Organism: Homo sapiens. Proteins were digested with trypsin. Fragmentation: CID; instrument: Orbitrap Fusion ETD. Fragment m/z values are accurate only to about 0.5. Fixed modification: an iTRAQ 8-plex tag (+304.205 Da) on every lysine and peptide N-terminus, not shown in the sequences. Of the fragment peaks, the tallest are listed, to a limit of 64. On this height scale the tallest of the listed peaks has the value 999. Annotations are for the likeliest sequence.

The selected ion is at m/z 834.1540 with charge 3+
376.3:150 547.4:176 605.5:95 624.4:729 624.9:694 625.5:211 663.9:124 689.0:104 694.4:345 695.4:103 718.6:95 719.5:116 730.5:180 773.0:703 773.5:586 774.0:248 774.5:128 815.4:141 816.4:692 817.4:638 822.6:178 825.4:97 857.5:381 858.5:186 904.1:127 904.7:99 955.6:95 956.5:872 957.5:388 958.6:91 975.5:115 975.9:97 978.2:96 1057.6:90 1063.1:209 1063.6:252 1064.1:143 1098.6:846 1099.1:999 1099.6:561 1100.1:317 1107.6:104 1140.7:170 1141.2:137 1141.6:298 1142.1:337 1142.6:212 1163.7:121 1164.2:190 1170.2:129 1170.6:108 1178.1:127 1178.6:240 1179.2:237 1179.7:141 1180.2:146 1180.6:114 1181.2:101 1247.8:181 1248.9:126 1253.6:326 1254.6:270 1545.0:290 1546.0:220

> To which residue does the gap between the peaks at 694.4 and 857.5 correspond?
Delta = 163.1; match: tyrosine (Y) (residue mass 163.1).

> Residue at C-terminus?
R = arginine.

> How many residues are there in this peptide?
A total of 17 residues.

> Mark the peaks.
605.5: y5, 718.6: y6, 1247.8: y8, 624.4: y8(2+), 689.0: y9(2+), 1545.0: y11, 773.0: y11(2+), 822.6: y12(2+), 904.1: y13(2+), 1063.6: y16(2+), 376.3: b1, 547.4: b3, 694.4: b4, 857.5: b5, 956.5: b6, 1253.6: b9, 1057.6: b14(2+), 1164.2: b16(2+), 1098.6: b15-H2O(2+) or b15-NH3(2+), 1107.6: b15(2+) or b8-NH3, 695.4: b4 M+1, 858.5: b5 M+1, 957.5: b6 M+1, 1248.9: y8 M+1, 1254.6: b9 M+1, 1546.0: y11 M+1

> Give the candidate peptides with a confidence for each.
AGNFYVPAEPKLAFVIR (secure, 99%)